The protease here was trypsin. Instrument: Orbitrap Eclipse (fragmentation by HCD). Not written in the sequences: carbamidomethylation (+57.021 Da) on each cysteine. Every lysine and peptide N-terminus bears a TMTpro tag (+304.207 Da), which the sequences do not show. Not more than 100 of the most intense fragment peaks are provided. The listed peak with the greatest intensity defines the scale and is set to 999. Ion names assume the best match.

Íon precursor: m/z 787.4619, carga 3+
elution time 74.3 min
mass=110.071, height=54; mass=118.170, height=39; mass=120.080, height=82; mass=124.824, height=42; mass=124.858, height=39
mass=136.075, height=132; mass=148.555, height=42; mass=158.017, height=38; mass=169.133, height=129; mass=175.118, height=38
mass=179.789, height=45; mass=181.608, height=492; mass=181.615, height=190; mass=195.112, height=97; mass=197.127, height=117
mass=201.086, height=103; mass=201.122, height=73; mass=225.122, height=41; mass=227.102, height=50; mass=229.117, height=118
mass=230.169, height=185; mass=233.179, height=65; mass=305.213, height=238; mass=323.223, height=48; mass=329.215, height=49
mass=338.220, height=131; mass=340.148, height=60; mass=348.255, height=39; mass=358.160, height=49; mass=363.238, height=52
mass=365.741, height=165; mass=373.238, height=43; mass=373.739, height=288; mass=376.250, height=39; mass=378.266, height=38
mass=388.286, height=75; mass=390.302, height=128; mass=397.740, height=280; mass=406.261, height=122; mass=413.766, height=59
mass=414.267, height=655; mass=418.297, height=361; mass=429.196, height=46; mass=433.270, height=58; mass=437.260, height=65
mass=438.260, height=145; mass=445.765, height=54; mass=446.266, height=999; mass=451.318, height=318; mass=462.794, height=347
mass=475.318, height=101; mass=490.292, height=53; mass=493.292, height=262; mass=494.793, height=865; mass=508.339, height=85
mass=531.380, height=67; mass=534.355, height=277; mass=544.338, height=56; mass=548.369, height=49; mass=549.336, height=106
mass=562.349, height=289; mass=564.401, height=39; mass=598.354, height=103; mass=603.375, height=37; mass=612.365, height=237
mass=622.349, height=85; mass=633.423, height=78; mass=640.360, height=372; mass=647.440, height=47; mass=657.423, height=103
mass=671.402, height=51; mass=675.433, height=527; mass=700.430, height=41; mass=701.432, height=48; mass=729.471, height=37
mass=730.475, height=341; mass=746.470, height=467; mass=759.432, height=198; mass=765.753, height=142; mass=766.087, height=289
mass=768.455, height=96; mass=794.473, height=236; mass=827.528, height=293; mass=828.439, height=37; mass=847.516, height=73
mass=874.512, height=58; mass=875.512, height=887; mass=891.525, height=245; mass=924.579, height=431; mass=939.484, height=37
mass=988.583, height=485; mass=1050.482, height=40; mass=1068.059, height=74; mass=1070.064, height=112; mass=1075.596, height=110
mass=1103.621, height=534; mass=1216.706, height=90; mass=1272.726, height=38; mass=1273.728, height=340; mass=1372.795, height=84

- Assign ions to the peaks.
  446.266 → y5++
875.512 → b6
494.793 → y6++
414.267 → y5-CH4SO++
1103.621 → b8
675.433 → b4
746.470 → b5
924.579 → y6-CH4SO
418.297 → b1
462.794 → y6-CH4SO++
730.475 → y4-CH4SO
1273.728 → b10
451.318 → y1
827.528 → y5-CH4SO
562.349 → b3
397.740 → y4++
534.355 → a3
891.525 → y5
305.213 → intact tag
794.473 → y4
365.741 → y4-CH4SO++
169.133 → int. VP-CO
390.302 → a1
229.117 → int. ID
197.127 → int. VP
598.354 → y2
201.086 → int. AE
657.423 → b4-H2O
475.318 → b2
195.112 → int. PP
1216.706 → b9
1372.795 → b11
633.423 → y3-CH4SO
201.122 → int. SI
847.516 → a6
340.148 → int. EID-H2O
358.160 → int. EID
647.440 → a4
429.196 → int. AEID

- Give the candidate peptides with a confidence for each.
  1) LGSIAEIDLGVPPPVM[Oxidation]K (0.99)

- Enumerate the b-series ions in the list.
  b1, b2, b3, b4, b5, b6, b8, b9, b10 and b11.